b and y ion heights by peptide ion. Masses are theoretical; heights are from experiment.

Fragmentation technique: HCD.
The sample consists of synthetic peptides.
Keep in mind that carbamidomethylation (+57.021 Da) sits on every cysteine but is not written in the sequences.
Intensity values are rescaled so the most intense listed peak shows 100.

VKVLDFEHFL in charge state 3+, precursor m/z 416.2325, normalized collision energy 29
132.102   23 (y1), 220.665   2 (b4^2+), 228.171   69 (b2), 273.140   1 (y4^2+), 278.179   22 (b5^2+),
279.170   50 (y2), 327.239   38 (b3), 346.674   32 (y5^2+), 416.229   100 (y3), 416.234   100 (b7^2+),
440.323   17 (b4), 460.729   1 (y7^2+), 484.764   15 (b8^2+), 545.272   64 (y4), 555.350   42 (b5),
574.311   43 (y9^2+), 692.340   45 (y5), 702.419   2 (b6), 807.367   29 (y6), 831.461   7 (b7),
920.451   24 (y7), 968.520   5 (b8), 1019.520   9 (y8)

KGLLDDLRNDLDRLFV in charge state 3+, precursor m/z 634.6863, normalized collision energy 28
118.086   11 (y1), 265.155   5 (y2), 412.292   5 (b4), 527.319   4 (b5), 570.804   6 (b10^2+),
627.346   3 (b11^2+), 630.857   100 (y10^2+), 642.346   37 (b6), 688.370   13 (y11^2+), 745.884   18 (y12^2+),
762.451   4 (y6), 802.426   12 (y13^2+), 887.478   37 (y15^2+)

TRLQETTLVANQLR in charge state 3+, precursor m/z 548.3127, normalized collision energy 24
175.119   8 (y1), 258.156   1 (b2), 265.656   2 (y4^2+), 288.203   7 (y2), 301.174   5 (y5^2+),
314.674   3 (b5^2+), 350.709   16 (y6^2+), 365.198   5 (b6^2+), 371.240   1 (b3), 407.251   3 (y7^2+),
415.722   13 (b7^2+), 457.775   2 (y8^2+), 472.264   21 (b8^2+), 508.298   2 (y9^2+), 521.798   13 (b9^2+),
530.305   42 (y4), 557.317   3 (b10^2+), 601.342   100 (y5), 628.341   8 (b5), 678.367   2 (b12^2+),
700.410   62 (y6), 729.389   7 (b6), 734.910   1 (b13^2+), 813.494   13 (y7), 830.437   27 (b7),
914.542   4 (y8), 943.521   31 (b8), 1015.589   1 (y9), 1042.589   4 (b9), 1113.626   1 (b10)

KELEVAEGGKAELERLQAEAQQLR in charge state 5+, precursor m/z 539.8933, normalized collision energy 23
175.119   15 (y1), 288.203   23 (y2), 308.182   9 (y5^2+), 335.692   8 (b6^2+), 400.213   7 (b7^2+),
416.262   54 (y3), 500.271   31 (b4), 521.282   12 (b10^2+), 544.320   26 (y4), 599.340   35 (b5),
614.006   5 (y16^3+), 615.357   27 (y5), 621.322   12 (b12^2+), 627.674   25 (b17^3+), 633.013   28 (y17^3+),
651.353   58 (b18^3+), 670.377   27 (b6), 671.365   7 (y11^2+), 676.027   36 (y18^3+), 677.864   8 (b13^2+),
694.367   100 (b19^3+), 699.706   13 (y19^3+), 718.046   42 (b20^3+), 744.400   6 (y6)

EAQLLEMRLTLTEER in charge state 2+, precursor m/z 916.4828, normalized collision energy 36
175.119   100 (y1), 201.087   7 (b2), 304.162   95 (y2), 329.146   72 (b3), 442.230   22 (b4),
534.252   7 (y4), 574.808   46 (y9^2+), 748.384   11 (y6), 851.961   28 (y14^2+), 861.468   35 (y7),
1528.804   8 (b13)

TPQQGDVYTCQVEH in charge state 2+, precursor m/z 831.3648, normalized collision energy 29
156.077   100 (y1), 199.108   26 (b2), 285.119   45 (y2), 327.166   17 (b3), 384.188   25 (y3),
455.225   27 (b4), 468.698   1 (y7^2+), 512.246   18 (y4), 518.232   2 (y8^2+), 575.745   1 (y9^2+),
627.273   21 (b6), 668.285   1 (y11^2+), 672.277   26 (y5), 726.342   16 (b7), 732.315   9 (y12^2+),
773.325   41 (y6), 780.841   49 (y13^2+), 889.405   11 (b8), 936.388   46 (y7), 990.453   6 (b9),
1035.456   20 (y8), 1150.483   14 (y9), 1207.505   47 (y10), 1278.542   5 (b11), 1335.563   15 (y11),
1377.610   4 (b12), 1463.622   6 (y12), 1506.653   5 (b13)

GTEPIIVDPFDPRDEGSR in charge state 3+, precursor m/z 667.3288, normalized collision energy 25
159.076   4 (b2), 288.119   4 (b3), 385.172   2 (b4), 408.702   94 (y7^2+), 448.215   2 (y4),
498.256   4 (b5), 588.276   49 (y10^2+), 611.340   6 (b6), 645.789   29 (y11^2+), 695.323   60 (y12^2+),
710.408   3 (b7), 719.372   2 (b13^2+), 751.865   69 (y13^2+), 808.407   21 (y14^2+), 816.396   10 (y7),
856.934   100 (y15^2+), 921.455   6 (y16^2+), 1184.583   3 (b11)

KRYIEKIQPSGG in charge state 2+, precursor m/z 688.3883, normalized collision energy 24
220.093   5 (y3), 285.203   3 (b2), 317.146   100 (y4), 445.204   15 (y5), 530.319   24 (b8^2+),
561.351   4 (b4), 578.846   17 (b9^2+), 622.362   33 (b10^2+), 624.341   11 (y11^2+), 650.872   11 (b11^2+),
686.383   9 (y7), 690.393   9 (b5), 818.488   6 (b6), 931.572   24 (b7), 1059.631   87 (b8),
1091.573   6 (y10)